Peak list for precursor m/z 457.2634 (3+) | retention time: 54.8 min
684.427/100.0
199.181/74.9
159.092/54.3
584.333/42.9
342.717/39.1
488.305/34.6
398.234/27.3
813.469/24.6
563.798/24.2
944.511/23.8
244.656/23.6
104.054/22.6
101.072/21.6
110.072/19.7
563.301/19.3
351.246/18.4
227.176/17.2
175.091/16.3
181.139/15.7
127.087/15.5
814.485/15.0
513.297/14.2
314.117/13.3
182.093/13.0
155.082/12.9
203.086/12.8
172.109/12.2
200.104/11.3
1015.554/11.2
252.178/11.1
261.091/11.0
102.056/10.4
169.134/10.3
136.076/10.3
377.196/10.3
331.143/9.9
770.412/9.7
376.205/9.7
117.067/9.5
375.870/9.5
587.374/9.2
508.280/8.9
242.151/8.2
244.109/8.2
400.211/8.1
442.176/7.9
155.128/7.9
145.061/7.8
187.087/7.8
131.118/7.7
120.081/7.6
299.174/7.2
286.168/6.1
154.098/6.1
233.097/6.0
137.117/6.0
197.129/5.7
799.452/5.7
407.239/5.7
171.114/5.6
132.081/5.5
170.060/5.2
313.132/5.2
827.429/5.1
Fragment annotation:
mz,ion
181.14,y1 +R[+6.0201]
252.18,y2 +A
351.25,y3 +V
488.31,y4 +H
244.66,y4 2+
587.37,y5 +V
684.43,y6 +P
342.72,y6 2+
813.47,y7 +E
407.24,y7 2+
944.51,y8 +M
1015.55,y9 +A
508.28,y9 2+
227.18,b2 +LL
398.23,y7-H2O 2+
563.30,y10-H2O 2+
563.80,y10-NH3 2+
199.18,a2
169.13,int PV-CO
171.11,int VA
172.11,int QA-CO
175.09,int AM-CO
197.13,int PV
200.10,int QA
203.09,int AM
233.10,int ME-CO
242.15,int LQ
261.09,int ME
331.14,int QAM
101.07,Q immonium
102.06,E immonium
104.05,M immonium
110.07,H immonium
Match: LLQAMEPVHVAR[+6.0201]
Confidence: confident, 99%
Modifications: a heavy SILAC label on R12; Chemical formula: C54[13C]6H102N18O16S; Monoisotopic mass: 1368.7643 Da; Precursor mass error: +3.0 ppm; Matched intensity: 65%; Cleavages seen: 10 of 11; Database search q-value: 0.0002; From protein: 26S proteasome non-ATPase regulatory subunit 5 (PSMD5, Q16401); Stretches of unproven order: none

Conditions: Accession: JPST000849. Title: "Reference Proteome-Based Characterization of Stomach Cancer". The sample is from Homo sapiens. Sample conditions: strain: SNU-16; material: cells; health: stomach cancer; fraction: fraction 6. Enzyme used for proteolysis: trypsin. Mass spectrometer: Q Exactive. Fragmentation method: HCD.